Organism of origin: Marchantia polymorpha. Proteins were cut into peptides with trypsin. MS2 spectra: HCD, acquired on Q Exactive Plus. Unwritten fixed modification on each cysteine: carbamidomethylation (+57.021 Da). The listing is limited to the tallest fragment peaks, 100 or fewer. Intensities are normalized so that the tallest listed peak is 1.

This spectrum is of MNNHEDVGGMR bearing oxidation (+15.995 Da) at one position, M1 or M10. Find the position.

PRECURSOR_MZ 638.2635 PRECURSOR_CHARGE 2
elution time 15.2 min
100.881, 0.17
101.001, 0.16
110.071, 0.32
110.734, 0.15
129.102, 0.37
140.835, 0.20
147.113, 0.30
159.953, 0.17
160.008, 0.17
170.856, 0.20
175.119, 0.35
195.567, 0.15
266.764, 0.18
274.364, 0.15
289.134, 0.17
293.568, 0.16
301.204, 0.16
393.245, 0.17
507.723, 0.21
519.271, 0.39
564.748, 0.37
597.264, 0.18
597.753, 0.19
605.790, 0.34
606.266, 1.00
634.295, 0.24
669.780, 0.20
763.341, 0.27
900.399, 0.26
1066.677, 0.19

Ion(s) y5 at 519.271, y10++ at 564.748 and y7 at 763.341: match for M1, no match for M10. With the modification at M1, the peptide reads M(ox)NNHEDVGGMR.

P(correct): 99%
Peaks accounted for:
- 110.071: imm(H)
- 175.119: y1
- 289.134: y2-NH3
- 507.723: y9++
- 519.271: y5
- 564.748: y10++
- 606.266: p-CH4SO++
- 634.295: y6
- 763.341: y7
- 900.399: y8